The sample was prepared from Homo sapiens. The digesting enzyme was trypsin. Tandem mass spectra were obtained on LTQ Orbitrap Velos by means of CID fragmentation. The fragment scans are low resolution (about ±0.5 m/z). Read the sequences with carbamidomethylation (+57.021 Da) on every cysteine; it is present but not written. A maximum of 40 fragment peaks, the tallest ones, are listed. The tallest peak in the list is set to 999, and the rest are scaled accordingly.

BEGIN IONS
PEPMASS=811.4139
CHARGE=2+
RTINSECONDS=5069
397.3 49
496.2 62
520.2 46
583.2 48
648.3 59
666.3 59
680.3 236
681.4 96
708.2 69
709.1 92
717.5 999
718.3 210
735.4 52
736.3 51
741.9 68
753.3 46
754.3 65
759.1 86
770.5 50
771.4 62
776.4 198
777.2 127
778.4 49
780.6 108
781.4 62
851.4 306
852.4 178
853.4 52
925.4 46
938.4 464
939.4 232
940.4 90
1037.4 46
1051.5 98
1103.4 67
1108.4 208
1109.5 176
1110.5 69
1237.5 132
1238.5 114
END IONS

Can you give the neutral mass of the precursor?
1620.813 Da, where the mass equals 2 times (m/z − 1.00728).

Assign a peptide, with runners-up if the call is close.
* TSPVEGLSGNPADLEK(+8), 0.99

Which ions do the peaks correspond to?
397.3 (y(3)) | 496.2 (b(5)-H2O) | 583.2 (y(5)) | 666.3 (b(7)-H2O) | 680.3 (y(6)) | 681.4 (y(6) iso1) | 717.5 (y(14)²⁺) | 753.3 (b(8)-H2O) | 754.3 (b(8)-NH3) | 771.4 (b(8)) | 851.4 (y(8)) | 852.4 (y(8) iso1) | 925.4 (b(10)-NH3) | 938.4 (y(9)) | 939.4 (y(9) iso1) | 1051.5 (y(10)) | 1108.4 (y(11)) | 1109.5 (y(11) iso1) | 1110.5 (b(12)) | 1237.5 (y(12)) | 1238.5 (y(12) iso1)

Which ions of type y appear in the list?
y3, y5, y6, y8, y9, y10, y11, y12 and y14.

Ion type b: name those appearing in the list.
b8 and b12.